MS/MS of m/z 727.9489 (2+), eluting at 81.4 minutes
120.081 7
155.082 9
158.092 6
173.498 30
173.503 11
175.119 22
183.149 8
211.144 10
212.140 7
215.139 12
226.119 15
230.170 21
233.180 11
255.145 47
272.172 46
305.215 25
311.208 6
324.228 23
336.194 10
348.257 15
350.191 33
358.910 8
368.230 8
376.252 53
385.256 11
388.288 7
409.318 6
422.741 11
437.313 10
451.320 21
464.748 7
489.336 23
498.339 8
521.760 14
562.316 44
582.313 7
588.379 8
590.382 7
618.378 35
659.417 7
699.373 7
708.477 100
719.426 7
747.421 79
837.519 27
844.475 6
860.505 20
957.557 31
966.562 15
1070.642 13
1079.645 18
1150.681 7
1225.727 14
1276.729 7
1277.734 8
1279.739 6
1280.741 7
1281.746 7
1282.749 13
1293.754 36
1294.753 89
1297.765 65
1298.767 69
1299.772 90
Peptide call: [TMTpro]-ALEEPLLLPR
Confidence: almost certain
Modifications: a TMTpro tag on the N-terminus; Chemical formula: C61[13C]7H116N14[15N]2O18; Precursor error: +0.2 ppm; Matched intensity: 46%; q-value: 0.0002; Source protein: Adhesion G protein-coupled receptor L1 (Adgrl1, O88917); Position in protein: 1380-1389; Species: Rattus norvegicus; Observed mass: 1453.883 Da; Order not shown by the fragments: none
Ions assigned: 158.092 y1-17 | 175.119 y1 | 183.149 int(PL-28) | 211.144 int(PL) | 255.145 y2-17 | 272.172 y2 | 305.215 intact tag | 324.228 int(PLL) | 348.257 a1 | 368.230 y3-17 | 376.252 b1 | 385.256 y3 | 437.313 int(PLLL) | 489.336 b2 | 498.339 y4 | 590.382 a3 | 618.378 b3 | 708.477 y6 | 719.426 a4 | 747.421 b4 | 837.519 y7 | 844.475 b5 | 957.557 b6 | 966.562 y8 | 1070.642 b7 | 1079.645 y9

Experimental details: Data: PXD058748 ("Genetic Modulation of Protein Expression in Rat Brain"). The sample analysed here came from Rattus norvegicus. Sample conditions: material: whole brain. The proteins were cleaved with trypsin. The mass spectrometer used was Orbitrap Fusion, with HCD as the fragmentation method.